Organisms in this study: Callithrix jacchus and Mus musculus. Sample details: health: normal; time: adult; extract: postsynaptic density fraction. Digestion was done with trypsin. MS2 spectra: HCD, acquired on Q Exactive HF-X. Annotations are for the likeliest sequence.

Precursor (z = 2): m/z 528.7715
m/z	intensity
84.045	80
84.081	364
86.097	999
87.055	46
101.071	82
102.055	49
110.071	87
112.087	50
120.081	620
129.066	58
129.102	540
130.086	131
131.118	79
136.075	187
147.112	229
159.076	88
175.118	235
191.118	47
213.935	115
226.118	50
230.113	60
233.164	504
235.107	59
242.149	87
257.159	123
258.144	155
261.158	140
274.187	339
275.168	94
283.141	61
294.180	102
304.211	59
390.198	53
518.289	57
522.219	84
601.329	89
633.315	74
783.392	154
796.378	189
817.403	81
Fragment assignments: {"84.045": "immonium Q-NH3", "84.081": "immonium K-NH3", "86.097": "immonium L/I", "101.071": "immonium Q", "120.081": "immonium F", "129.102": "y1-H2O", "130.086": "y1-NH3", "136.075": "immonium Y", "147.112": "y1", "233.164": "a2", "257.159": "y2-H2O", "258.144": "y2-NH3", "261.158": "b2", "275.168": "y2", "390.198": "y3", "518.289": "y4", "522.219": "int YDKD", "633.315": "y5", "796.378": "y6"}
Best match: LFYDKDQK
Assignment confidence: 0.99
Theoretical neutral mass: 1055.5288 Da; Precursor mass error: -0.3 ppm; Intensity explained: 70%; Species: Callithrix jacchus; Residues whose order the peaks leave open: L1-F2